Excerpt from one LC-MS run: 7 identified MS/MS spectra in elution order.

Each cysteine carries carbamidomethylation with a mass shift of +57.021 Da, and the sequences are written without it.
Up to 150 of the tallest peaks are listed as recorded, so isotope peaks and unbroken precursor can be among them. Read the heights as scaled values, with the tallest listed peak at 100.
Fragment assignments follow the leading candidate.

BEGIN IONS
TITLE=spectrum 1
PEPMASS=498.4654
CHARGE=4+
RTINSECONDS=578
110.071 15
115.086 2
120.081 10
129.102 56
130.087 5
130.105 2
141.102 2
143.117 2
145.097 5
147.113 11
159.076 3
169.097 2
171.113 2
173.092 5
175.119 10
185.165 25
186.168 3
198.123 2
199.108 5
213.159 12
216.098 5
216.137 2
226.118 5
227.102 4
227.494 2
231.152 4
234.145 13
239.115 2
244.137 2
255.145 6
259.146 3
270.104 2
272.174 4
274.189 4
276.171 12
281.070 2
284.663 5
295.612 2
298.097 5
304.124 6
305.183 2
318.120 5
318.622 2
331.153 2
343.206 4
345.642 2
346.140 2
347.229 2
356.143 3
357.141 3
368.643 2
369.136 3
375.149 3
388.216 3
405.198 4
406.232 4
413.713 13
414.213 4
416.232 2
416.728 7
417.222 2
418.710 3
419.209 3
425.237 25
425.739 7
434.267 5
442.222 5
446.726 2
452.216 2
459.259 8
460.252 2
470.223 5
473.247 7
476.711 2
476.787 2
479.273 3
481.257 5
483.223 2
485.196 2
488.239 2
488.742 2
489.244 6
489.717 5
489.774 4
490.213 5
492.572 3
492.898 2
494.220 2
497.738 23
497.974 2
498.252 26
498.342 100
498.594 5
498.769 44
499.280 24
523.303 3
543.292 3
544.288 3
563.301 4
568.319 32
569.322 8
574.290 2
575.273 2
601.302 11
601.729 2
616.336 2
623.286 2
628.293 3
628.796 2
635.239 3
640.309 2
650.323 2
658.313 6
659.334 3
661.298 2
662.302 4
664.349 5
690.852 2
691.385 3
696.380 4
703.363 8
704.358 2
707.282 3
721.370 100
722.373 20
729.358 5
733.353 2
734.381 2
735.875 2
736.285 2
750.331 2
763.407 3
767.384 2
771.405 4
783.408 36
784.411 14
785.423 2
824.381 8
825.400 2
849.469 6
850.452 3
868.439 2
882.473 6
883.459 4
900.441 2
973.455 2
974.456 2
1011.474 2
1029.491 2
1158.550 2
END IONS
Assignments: {"147.11": "y1 +K", "305.18": "y3 +GT", "406.23": "y4 +T", "543.29": "y5 +H", "658.31": "y6 +D", "771.41": "y7 +I", "900.44": "y8 +E", "1029.49": "y9 +E", "1158.55": "y10 +E", "628.29": "y11^2+ +P", "298.10": "b2 +CH", "369.14": "b3 +A", "635.24": "b5 +EH", "318.12": "b5^2+", "736.29": "b6 +T", "368.64": "b6^2+", "129.10": "y1-18", "130.09": "y1-17", "388.22": "y4-18", "640.31": "y6-18", "442.22": "y8-17^2+", "1011.47": "y9-18", "601.73": "b10-18^2+", "270.10": "a2", "494.22": "p-17^4+", "110.07": "immonium H", "130.11": "y1-18 isotope", "318.62": "b5^2+ isotope", "628.80": "y11^2+ isotope"}
Best match: CHAEHTPEEEIDHTGTK
Conf.: probable
Mods: only the fixed ones | Formula: C81H123N25O32S | Bonds covered: 13 of 16 | Taxon: Bos taurus | Order not shown by the fragments: C1-H2, E4-H5, G15-T16

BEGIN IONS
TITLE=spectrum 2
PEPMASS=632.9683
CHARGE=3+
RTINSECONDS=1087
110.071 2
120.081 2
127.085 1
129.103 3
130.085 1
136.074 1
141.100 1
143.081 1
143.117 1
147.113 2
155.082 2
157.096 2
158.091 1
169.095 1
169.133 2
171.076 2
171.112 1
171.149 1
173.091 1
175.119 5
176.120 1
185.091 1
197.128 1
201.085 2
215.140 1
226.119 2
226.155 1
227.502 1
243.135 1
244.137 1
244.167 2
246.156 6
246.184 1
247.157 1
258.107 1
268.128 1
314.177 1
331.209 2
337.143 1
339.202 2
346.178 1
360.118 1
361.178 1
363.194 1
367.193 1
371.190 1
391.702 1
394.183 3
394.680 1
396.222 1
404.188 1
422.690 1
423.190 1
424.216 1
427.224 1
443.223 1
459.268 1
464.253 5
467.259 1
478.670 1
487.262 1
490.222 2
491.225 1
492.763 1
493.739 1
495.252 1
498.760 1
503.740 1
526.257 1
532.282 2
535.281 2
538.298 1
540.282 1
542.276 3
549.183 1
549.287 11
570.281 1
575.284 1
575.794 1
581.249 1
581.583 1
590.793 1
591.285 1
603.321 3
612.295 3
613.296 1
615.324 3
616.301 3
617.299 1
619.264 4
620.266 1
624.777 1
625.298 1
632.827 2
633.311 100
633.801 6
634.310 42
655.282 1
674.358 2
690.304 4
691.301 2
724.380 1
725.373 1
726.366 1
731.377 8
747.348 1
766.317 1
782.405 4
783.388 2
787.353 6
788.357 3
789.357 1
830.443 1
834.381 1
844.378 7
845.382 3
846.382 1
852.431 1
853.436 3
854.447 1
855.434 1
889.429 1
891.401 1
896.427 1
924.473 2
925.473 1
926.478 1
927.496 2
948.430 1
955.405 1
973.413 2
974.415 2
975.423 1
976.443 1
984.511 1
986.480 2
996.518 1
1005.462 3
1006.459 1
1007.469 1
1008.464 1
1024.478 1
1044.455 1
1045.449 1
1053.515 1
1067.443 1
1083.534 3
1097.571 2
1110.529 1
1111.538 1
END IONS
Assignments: {"175.12": "y1 +R", "246.16": "y2 +A", "361.18": "y3 +D", "490.22": "y4 +E", "619.26": "y5 +E", "690.30": "y6 +A", "787.35": "y7 +P", "394.18": "y7^2+", "844.38": "y8 +G", "422.69": "y8^2+", "973.41": "y9 +E", "1044.46": "y10 +A", "612.30": "b6", "725.37": "b7 +L", "363.19": "b7^2+", "782.41": "b8 +G", "391.70": "b8^2+", "853.44": "b9 +A", "427.22": "b9^2+", "924.47": "b10 +A", "1053.52": "b11 +E", "1110.53": "b12 +G", "158.09": "y1-17", "337.14": "y6-17^2+", "955.41": "y9-18", "747.35": "y16-17^2+", "185.09": "b3-18^2+", "226.12": "PGA internal", "258.11": "AEG internal", "339.20": "PGAL internal", "396.22": "PGALG internal", "467.26": "PGALGA internal", "176.12": "y1 isotope", "247.16": "y2 isotope", "423.19": "y8^2+ isotope", "491.23": "y4 isotope", "613.30": "b6 isotope", "620.27": "y5 isotope", "691.30": "y6 isotope", "788.36": "y7 isotope", "789.36": "y7 2nd isotope", "845.38": "y8 isotope", "846.38": "y8 2nd isotope", "854.45": "b9 isotope", "925.47": "b10 isotope", "926.48": "b10 2nd isotope", "974.42": "y9 isotope", "975.42": "y9 2nd isotope", "1045.45": "y10 isotope", "1111.54": "b12 isotope"}
Best match: KEEPGALGAAEGPAEEDAR
Conf.: confident
Mods: none | Formula: C78H125N23O32 | Bonds covered: 13 of 18 | Taxon: Bos taurus | Order not shown by the fragments: K1-A6

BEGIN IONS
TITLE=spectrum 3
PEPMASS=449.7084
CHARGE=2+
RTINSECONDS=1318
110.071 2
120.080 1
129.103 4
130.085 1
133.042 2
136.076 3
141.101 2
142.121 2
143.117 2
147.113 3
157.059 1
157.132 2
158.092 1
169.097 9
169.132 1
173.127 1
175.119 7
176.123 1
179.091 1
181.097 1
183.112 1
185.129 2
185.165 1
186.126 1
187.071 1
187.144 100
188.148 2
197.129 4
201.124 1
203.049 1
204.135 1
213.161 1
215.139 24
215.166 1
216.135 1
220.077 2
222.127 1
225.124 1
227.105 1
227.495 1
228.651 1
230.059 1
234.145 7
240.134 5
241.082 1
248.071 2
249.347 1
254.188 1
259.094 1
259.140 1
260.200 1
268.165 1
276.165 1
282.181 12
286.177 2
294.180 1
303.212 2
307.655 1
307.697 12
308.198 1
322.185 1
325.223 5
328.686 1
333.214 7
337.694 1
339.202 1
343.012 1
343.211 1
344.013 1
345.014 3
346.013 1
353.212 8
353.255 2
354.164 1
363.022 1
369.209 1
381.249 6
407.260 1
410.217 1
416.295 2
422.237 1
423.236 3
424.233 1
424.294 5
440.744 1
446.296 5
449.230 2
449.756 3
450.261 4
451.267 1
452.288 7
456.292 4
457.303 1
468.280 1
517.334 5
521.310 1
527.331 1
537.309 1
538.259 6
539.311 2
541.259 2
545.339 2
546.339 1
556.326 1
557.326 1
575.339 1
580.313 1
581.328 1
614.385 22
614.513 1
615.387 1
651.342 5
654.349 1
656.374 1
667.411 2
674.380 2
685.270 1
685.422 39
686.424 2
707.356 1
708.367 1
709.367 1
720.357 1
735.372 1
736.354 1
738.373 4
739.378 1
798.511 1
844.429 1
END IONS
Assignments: {"175.12": "y1 +R", "276.17": "y2 +T", "423.24": "y3 +F", "538.26": "y4 +D", "651.34": "y5 +I", "738.37": "y6 +S", "248.07": "b2 +CS", "158.09": "y1-17", "259.14": "y2-17", "720.36": "y6-18", "230.06": "b2-18", "133.04": "a1", "220.08": "a2", "120.08": "immonium F", "176.12": "y1 isotope", "739.38": "y6 isotope"}
Best match: CSIDFTR
Conf.: probable
Mods: only the fixed ones | Formula: C37H59N11O13S | Bonds covered: 6 of 6 | Taxon: Bos taurus | Order not shown by the fragments: none
Probable co-eluting peptide: TIAPALVSK (2+, m/z 450.28): y1 147.11, b2 215.14, y2 234.15, b3 286.18, y3 333.21, y4 446.30, y5 517.33, y6 614.39, y7 685.42

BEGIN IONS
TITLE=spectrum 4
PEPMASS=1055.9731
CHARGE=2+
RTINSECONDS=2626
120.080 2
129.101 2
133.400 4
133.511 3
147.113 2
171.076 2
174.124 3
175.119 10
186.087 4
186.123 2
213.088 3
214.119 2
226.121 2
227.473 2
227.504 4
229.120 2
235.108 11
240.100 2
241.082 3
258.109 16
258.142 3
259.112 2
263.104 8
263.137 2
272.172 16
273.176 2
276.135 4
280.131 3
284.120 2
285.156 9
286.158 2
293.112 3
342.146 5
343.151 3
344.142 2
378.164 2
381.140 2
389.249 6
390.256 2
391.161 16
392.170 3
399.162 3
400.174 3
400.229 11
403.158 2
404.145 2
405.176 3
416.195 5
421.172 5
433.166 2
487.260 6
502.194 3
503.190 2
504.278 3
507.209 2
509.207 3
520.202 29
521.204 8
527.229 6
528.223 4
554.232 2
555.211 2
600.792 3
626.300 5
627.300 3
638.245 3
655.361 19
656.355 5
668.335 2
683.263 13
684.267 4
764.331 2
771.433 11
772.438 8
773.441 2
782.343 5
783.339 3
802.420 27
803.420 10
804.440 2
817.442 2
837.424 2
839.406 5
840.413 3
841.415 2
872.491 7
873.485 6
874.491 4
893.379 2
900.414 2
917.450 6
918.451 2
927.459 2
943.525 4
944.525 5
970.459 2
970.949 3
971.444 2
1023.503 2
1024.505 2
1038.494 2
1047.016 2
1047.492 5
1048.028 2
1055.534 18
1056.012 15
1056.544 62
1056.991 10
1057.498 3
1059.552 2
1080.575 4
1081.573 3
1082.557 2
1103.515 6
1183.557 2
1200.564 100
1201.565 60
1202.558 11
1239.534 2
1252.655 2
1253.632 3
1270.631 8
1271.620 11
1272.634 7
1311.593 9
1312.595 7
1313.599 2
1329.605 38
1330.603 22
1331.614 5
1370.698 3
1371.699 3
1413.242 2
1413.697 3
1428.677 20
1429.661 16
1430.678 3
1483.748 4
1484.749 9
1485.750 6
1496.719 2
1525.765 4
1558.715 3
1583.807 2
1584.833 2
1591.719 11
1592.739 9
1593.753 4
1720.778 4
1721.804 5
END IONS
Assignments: {"175.12": "y1 +R", "400.23": "y3 +PQ", "487.26": "y4 +S", "655.36": "y6 +PA", "802.42": "y7 +F", "917.45": "y8 +D", "1103.52": "y10 +GE", "1200.56": "y11 +P", "600.79": "y11^2+", "1329.61": "y12 +E", "1428.68": "y13 +V", "1591.72": "y14 +Y", "1720.78": "y15 +E", "263.10": "b2 +DF", "391.16": "b3 +Q", "520.20": "b4 +E", "683.26": "b5 +Y", "782.34": "b6 +V", "900.41": "y8-17", "1183.56": "y11-17", "1311.59": "y12-18", "502.19": "b4-18", "764.33": "b6-18", "893.38": "b7-18", "235.11": "a2", "226.12": "PQ internal", "229.12": "VE internal", "240.10": "QE-18 internal", "258.11": "QE internal", "263.14": "YV internal", "276.14": "FQ internal", "293.11": "EY internal", "403.16": "QEY-18 internal", "405.18": "FQE internal", "421.17": "QEY internal", "120.08": "immonium F", "259.11": "QE internal isotope", "521.20": "b4 isotope", "684.27": "b5 isotope", "783.34": "b6 isotope", "803.42": "y7 isotope", "918.45": "y8 isotope", "1201.57": "y11 isotope", "1202.56": "y11 2nd isotope", "1312.60": "y12-18 isotope", "1313.60": "y12-18 2nd isotope", "1330.60": "y12 isotope", "1331.61": "y12 2nd isotope"}
Best match: DFQEYVEPGEDFPASPQR
Conf.: confident
Mods: none | Formula: C94H131N23O33 | Bonds covered: 13 of 17 | Taxon: Bos taurus | Order not shown by the fragments: D1-F2, G9-E10, P13-A14, P16-Q17

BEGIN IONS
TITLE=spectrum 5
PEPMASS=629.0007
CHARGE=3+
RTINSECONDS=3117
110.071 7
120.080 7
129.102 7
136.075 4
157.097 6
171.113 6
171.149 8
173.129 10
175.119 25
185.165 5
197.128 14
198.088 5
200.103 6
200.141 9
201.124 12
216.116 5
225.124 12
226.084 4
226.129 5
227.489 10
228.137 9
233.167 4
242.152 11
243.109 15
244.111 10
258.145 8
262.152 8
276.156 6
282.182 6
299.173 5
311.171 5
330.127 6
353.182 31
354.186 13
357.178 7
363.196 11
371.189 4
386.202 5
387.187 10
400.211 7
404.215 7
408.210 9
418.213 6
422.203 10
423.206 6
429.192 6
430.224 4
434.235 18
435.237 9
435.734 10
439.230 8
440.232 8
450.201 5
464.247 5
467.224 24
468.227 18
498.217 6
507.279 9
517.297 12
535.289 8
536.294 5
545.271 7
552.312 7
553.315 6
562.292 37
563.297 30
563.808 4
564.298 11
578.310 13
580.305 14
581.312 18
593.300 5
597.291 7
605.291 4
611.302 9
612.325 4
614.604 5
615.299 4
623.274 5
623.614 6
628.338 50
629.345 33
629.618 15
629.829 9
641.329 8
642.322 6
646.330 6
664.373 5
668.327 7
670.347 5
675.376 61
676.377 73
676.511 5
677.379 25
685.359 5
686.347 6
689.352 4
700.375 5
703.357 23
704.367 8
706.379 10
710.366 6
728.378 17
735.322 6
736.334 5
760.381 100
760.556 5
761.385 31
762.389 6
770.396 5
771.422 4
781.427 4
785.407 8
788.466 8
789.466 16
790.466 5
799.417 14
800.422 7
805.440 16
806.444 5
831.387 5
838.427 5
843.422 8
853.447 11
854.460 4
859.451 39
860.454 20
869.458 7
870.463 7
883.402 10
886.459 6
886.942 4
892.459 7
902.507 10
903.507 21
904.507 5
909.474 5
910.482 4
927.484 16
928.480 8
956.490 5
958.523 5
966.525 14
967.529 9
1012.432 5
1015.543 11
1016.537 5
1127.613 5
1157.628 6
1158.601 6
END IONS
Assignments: {"276.16": "y2 +EK", "404.22": "y3 +Q", "517.30": "y4 +L", "646.33": "y5 +E", "703.36": "y6 +G", "760.38": "y7 +G", "859.45": "y8 +V", "430.22": "y8^2+", "958.52": "y9 +V", "1015.54": "y10 +G", "1157.63": "y12 +AA", "664.37": "y14^2+ +AV", "886.46": "y18^2+", "201.12": "b2 +LS", "728.38": "b7", "799.42": "b8 +A", "870.46": "b9 +A", "927.48": "b10 +G", "129.10": "y1-18", "258.15": "y2-18", "386.20": "y3-18", "387.19": "y3-17", "685.36": "y6-18", "686.35": "y6-17", "535.29": "y11-17^2+", "282.18": "b3-18", "611.30": "b6-18", "710.37": "b7-18", "909.47": "b10-18", "173.13": "a2", "771.42": "a8", "200.10": "AAG internal", "228.14": "AGV internal", "242.15": "AVA internal", "299.17": "VAAG internal", "330.13": "EEA internal", "357.18": "GGEL internal", "704.37": "y6 isotope", "761.39": "y7 isotope", "762.39": "y7 2nd isotope", "800.42": "b8 isotope", "860.45": "y8 isotope", "910.48": "b10-18 isotope", "928.48": "b10 isotope"}
Best match: LSVEEAVAAGVVGGELQEK
Conf.: confident
Mods: none | Formula: C81H137N21O30 | Bonds covered: 14 of 18 | Taxon: Bos taurus | Order not shown by the fragments: V3-E5, A6-V7, E18-K19

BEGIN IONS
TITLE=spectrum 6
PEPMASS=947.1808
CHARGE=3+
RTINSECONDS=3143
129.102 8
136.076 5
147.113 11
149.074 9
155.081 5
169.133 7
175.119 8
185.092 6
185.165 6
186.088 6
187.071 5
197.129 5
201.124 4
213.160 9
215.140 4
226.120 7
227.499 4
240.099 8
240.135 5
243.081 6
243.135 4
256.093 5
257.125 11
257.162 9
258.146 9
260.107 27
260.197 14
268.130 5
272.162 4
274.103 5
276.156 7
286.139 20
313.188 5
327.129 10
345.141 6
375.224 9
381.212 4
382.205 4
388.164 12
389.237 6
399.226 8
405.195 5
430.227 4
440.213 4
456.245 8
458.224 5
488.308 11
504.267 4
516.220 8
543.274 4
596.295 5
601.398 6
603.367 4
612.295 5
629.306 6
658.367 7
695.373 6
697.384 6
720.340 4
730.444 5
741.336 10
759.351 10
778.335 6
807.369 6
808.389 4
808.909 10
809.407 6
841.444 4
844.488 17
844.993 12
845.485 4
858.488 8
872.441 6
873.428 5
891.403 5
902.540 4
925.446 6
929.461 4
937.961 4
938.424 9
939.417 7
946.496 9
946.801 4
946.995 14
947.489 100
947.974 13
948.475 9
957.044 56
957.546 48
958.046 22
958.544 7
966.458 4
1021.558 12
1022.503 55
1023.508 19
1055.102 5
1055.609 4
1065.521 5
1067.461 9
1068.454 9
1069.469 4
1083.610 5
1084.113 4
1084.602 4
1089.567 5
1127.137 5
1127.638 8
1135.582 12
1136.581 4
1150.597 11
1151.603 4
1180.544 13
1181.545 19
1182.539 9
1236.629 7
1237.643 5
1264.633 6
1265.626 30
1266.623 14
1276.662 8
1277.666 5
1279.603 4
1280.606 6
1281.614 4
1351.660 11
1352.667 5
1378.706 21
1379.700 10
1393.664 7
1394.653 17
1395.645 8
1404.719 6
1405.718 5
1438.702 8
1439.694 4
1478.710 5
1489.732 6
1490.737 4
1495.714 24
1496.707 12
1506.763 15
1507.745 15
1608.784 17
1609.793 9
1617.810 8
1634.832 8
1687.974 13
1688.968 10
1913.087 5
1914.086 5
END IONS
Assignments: {"147.11": "y1 +K", "276.16": "y2 +E", "389.24": "y3 +L", "603.37": "y5 +TL", "902.54": "y8 +TVV", "1687.97": "y17", "844.49": "y17^2+", "1913.09": "y20 +PGA", "957.04": "y20^2+", "1055.10": "y22^2+ +PV", "1083.61": "y23^2+ +G", "1127.14": "y24^2+ +S", "187.07": "b2 +GE", "274.10": "b3 +S", "345.14": "b4 +A", "458.22": "b5 +L", "129.10": "y1-18", "258.15": "y2-18", "256.09": "b3-18", "327.13": "b4-18", "440.21": "b5-18", "430.23": "a5", "844.99": "y17^2+ isotope", "957.55": "y20^2+ isotope", "958.05": "y20^2+ 2nd isotope", "958.54": "y20^2+ 3rd isotope", "1055.61": "y22^2+ isotope", "1084.11": "y23^2+ isotope", "1127.64": "y24^2+ isotope", "1688.97": "y17 isotope", "1914.09": "y20 isotope"}
Best match: GESALESGPVPGAPAGGPVHAVTVVTLLEK
Conf.: probable
Mods: none | Formula: C126H207N33O41 | Bonds covered: 14 of 29 | Taxon: Bos taurus | Order not shown by the fragments: G1-E2, P9-V10, P11-A13, P14-V22, T23-V25, T26-L27
Probable co-eluting peptide: MQQQLDEYQELLDIK (2+, m/z 947.47): b2 260.11, y2 260.20, y3 375.22, b3 388.16, y4 488.31, b4 516.22, b5 629.31, y7 858.49, y8 1021.56, y9 1150.60, y10 1265.63, y11 1378.71, y12 1506.76, y13 1634.83

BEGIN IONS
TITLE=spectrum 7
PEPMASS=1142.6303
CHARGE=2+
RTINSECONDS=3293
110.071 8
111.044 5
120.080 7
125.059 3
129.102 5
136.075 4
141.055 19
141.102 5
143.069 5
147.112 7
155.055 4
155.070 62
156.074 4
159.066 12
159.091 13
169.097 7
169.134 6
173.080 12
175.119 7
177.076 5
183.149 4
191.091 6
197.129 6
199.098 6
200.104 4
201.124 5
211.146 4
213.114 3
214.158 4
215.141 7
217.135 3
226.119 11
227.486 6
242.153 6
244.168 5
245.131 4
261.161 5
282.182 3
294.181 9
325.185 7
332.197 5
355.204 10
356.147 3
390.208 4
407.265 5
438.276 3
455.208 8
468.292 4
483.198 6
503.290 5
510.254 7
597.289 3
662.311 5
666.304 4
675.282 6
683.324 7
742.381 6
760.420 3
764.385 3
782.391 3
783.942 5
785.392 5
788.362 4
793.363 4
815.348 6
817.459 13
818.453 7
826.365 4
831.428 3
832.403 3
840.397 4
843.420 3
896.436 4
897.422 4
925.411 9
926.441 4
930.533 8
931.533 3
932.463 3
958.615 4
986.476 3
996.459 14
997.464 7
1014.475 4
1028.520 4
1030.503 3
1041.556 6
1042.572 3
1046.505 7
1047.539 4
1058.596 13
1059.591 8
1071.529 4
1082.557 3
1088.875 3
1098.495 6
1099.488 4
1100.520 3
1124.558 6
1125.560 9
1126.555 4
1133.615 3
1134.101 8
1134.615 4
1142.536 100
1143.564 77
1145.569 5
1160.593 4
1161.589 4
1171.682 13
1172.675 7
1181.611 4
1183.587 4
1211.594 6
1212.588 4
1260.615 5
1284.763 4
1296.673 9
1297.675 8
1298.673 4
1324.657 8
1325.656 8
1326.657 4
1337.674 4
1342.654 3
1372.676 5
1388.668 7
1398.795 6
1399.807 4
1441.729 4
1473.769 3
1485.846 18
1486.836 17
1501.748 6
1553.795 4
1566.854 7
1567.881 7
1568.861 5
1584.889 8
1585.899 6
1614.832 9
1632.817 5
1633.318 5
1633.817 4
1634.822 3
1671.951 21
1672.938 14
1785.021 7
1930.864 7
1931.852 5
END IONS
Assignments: {"175.12": "y1 +R", "390.21": "y4 +GSA", "503.29": "y5 +I", "760.42": "y8 +GTV", "817.46": "y9 +G", "930.53": "y10 +L", "1058.60": "y11 +Q", "1171.68": "y12 +I", "1284.76": "y13 +I", "1398.80": "y14 +N", "1485.85": "y15 +S", "1584.89": "y16 +V", "1671.95": "y17 +S", "1785.02": "y18 +L", "200.10": "b2 +QA", "1041.56": "y11-17", "1567.88": "y16-17", "783.94": "y16-18^2+", "483.20": "b4-17", "683.32": "b6-17", "782.39": "b7-17", "1337.67": "b12-17", "1133.62": "p-18^2+", "1134.10": "p-17^2+", "159.09": "immonium W", "931.53": "y10 isotope", "1059.59": "y11 isotope", "1172.68": "y12 isotope", "1399.81": "y14 isotope", "1585.90": "y16 isotope"}
Best match: QANWLSVSNIIQLGGTVIGSAR
Conf.: confident
Mods: none | Formula: C100H166N30O31 | Bonds covered: 15 of 21 | Taxon: Bos taurus | Order not shown by the fragments: Q1-A2, N3-W4, G15-V17, G19-A21

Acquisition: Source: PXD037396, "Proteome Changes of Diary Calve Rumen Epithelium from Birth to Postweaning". Sample: Bos taurus. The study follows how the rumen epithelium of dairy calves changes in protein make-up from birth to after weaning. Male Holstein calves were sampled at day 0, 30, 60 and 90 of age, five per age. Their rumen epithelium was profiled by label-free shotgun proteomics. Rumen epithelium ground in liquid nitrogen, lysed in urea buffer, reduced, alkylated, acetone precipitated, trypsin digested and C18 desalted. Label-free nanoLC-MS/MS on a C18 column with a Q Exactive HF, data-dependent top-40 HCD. Recorded for this sample: strain: Holstein; material: rumen epithelium. Proteins were digested with trypsin. Run on Q Exactive HF, fragmented with HCD.